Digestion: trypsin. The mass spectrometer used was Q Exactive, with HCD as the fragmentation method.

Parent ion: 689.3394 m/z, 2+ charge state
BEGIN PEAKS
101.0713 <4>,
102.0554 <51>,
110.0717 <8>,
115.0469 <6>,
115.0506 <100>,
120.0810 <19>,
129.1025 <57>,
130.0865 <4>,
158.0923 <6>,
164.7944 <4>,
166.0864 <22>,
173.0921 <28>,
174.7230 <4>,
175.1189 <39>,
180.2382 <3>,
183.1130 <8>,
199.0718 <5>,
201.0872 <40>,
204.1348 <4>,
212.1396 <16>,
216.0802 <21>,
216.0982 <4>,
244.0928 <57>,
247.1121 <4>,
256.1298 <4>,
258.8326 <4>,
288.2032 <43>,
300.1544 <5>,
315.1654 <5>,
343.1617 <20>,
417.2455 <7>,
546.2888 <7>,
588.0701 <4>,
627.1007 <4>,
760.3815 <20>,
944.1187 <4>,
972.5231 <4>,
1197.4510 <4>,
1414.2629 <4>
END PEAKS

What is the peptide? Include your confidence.
(+43.01)-AEVM(+15.99)KDVEELR
ID confidence: 0.90

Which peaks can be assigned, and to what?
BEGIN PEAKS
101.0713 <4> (?),
102.0554 <51> (Imm-E),
110.0717 <8> (?),
115.0469 <6> (?),
115.0506 <100> (b1),
120.0810 <19> (?),
129.1025 <57> (?),
130.0865 <4> (?),
158.0923 <6> (y1-NH3),
164.7944 <4> (?),
166.0864 <22> (?),
173.0921 <28> (?),
174.7230 <4> (?),
175.1189 <39> (y1),
180.2382 <3> (?),
183.1130 <8> (?),
199.0718 <5> (?),
201.0872 <40> (?),
204.1348 <4> (?),
212.1396 <16> (?),
216.0802 <21> (?),
216.0982 <4> (a2),
244.0928 <57> (b2),
247.1121 <4> (internal VM(+15.99)),
256.1298 <4> (?),
258.8326 <4> (?),
288.2032 <43> (y2),
300.1544 <5> (?),
315.1654 <5> (a3),
343.1617 <20> (b3),
417.2455 <7> (y3),
546.2888 <7> (y4),
588.0701 <4> (?),
627.1007 <4> (?),
760.3815 <20> (y6),
944.1187 <4> (?),
972.5231 <4> (?),
1197.4510 <4> (?),
1414.2629 <4> (?)
END PEAKS

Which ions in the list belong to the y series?
y1, y2, y3, y4 and y6.

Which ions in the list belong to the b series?
b1, b2 and b3.

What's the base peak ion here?
m/z 115.0506, ion b1, the first residue (A), charge 1+.

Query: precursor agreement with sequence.
From the calculated m/z, 689.3376, an error of +2.7 ppm follows.